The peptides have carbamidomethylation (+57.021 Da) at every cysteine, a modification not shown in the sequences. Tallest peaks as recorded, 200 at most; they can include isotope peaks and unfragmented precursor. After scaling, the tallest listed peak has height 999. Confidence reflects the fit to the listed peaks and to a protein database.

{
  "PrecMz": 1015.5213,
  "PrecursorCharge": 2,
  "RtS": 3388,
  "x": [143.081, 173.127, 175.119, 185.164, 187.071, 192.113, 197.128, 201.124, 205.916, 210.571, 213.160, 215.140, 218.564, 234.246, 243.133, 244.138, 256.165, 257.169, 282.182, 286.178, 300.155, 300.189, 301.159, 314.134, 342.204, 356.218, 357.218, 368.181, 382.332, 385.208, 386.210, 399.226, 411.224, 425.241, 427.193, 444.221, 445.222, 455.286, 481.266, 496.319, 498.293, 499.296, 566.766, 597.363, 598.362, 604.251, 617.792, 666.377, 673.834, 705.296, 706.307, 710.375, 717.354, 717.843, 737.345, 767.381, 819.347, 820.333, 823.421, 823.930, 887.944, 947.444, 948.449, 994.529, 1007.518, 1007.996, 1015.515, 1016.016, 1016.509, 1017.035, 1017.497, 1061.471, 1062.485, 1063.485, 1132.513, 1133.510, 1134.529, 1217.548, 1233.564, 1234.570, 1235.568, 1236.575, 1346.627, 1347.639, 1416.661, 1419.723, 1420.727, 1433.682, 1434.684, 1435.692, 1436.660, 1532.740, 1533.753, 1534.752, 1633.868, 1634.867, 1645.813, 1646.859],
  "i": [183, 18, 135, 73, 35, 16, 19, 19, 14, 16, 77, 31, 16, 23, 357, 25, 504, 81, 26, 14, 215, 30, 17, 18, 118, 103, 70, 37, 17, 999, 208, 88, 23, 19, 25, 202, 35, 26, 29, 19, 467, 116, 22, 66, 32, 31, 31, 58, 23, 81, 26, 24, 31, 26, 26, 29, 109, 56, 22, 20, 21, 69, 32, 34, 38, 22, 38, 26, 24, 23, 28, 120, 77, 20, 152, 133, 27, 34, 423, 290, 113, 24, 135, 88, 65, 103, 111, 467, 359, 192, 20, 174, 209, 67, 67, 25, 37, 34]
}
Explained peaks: 143.081 [b1], 173.127 [internal-SI-28], 175.119 [y1], 185.164 [internal-LV-28], 197.128 [internal-IT-18], 201.124 [internal-SI], 213.160 [internal-LV], 215.140 [internal-IT], 243.133 [internal-LE], 244.138 [internal-LE isotope], 256.165 [b2], 257.169 [b2 isotope], 286.178 [internal-ITA], 342.204 [internal-ELV], 356.218 [internal-LEL], 385.208 [b3], 386.210 [b3 isotope], 427.193 [y4-17], 444.221 [y4], 445.222 [y4 isotope], 455.286 [internal-LELV], 498.293 [b4], 499.296 [b4 isotope], 566.766 [y10^2+], 597.363 [b5], 598.362 [b5 isotope], 604.251 [y5], 666.377 [b6-18], 673.834 [y12^2+], 705.296 [y6], 717.354 [y13^2+], 819.347 [y7], 823.421 [y15^2+], 823.930 [y15^2+ isotope], 887.944 [y16^2+], 947.444 [y8], 948.449 [y8 isotope], 1015.515 [prec^2+], 1016.016 [prec^2+ isotope], 1016.509 [prec^2+ 2nd isotope], 1061.471 [y9], 1132.513 [y10], 1133.510 [y10 isotope], 1233.564 [y11], 1234.570 [y11 isotope], 1235.568 [y11 2nd isotope], 1236.575 [y11 3rd isotope], 1346.627 [y12], 1347.639 [y12 isotope], 1416.661 [y13-17], 1433.682 [y13], 1434.684 [y13 isotope], 1435.692 [y13 2nd isotope], 1532.740 [y14], 1533.753 [y14 isotope], 1534.752 [y14 2nd isotope], 1645.813 [y15]
Top candidate: (+43.01)-VLELVSITANKNTCPGDR (confidence 0.99)
Mods: carbamylation on the N-terminus
Molecular formula: C84H144N26O30S
Calculated monoisotopic mass: 2029.0262 Da
Cleavages seen: 15 of 17
Source protein: Serine hydroxymethyltransferase, mitochondrial (SHMT2, P34897)
Protein positions: 399-416
Taxon: Homo sapiens
Stretches of unproven order: P15-D17

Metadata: The material is from Homo sapiens. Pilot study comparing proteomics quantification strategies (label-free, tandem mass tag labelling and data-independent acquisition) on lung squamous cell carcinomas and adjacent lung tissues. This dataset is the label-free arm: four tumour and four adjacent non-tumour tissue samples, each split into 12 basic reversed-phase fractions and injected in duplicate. Experimental condition: material: lung tissue; clinical group: lung squamous cell carcinoma tumor; method: label-free LC-MS/MS, Q Exactive, basic reversed-phase fractionation; fraction: bRPLC fraction 12. Protease used: trypsin. Fragmentation was done with HCD.